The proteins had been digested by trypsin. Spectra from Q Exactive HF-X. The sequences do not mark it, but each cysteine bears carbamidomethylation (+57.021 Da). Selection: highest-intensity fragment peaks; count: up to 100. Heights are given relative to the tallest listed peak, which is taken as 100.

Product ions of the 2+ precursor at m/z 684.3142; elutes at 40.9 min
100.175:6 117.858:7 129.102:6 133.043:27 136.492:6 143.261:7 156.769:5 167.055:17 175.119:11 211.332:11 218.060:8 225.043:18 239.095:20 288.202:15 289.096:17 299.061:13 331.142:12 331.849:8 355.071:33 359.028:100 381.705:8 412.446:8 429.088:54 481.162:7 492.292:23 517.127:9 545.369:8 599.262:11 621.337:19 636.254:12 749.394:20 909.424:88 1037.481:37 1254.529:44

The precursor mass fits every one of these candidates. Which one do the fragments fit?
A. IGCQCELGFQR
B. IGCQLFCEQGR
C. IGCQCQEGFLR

C, IGCQCQEGFLR. The b and y ions that match come to 7 for A, 6 for B and 10 for C.

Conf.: 99%
Fragment ions: 909.424 -> y7; 1254.529 -> y10; 1037.481 -> y8; 133.043 -> C(cam) immonium; 492.292 -> y4; 749.394 -> y6; 621.337 -> y5; 289.096 -> int(CQ); 288.202 -> y2; 331.142 -> b3; 175.119 -> y1; 599.262 -> y9(2+); 218.060 -> int(GC)